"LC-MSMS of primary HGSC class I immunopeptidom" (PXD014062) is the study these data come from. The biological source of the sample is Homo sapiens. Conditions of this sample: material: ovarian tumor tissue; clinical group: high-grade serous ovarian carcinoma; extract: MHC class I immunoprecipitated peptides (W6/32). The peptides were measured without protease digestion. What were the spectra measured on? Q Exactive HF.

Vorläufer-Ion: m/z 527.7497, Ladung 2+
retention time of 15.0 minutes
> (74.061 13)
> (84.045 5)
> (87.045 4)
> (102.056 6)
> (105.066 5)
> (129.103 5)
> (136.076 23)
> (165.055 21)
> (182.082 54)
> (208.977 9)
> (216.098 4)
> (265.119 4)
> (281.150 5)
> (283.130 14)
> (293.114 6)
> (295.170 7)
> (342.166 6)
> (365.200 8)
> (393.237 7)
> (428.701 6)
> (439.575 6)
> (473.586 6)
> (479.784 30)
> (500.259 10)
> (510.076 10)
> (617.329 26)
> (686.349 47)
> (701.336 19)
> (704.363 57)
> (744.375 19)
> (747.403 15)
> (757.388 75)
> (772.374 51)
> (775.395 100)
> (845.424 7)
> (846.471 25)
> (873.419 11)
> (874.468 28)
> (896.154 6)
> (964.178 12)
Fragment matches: 182.08 (y1 +Y), 283.13 (y2 +T), 500.26 (b4), 701.34 (b6 +SN), 772.37 (b7 +A), 873.42 (b8 +T), 265.12 (y2-H2O), 342.17 (b6-H2O++), 428.70 (b8-NH3++), 744.38 (a7), 845.42 (a8), 74.06 (immonium T), 84.05 (immonium Q-NH3), 136.08 (immonium Y)
Peptide call: RSQQSNATY, 0.99
Modified residues: none
Monoisotopic mass: 1053.4839 Da
Mass error: +0.9 ppm
Bonds covered: 4 of 8
Protein's organism: Homo sapiens
Observed mass: 1053.485 Da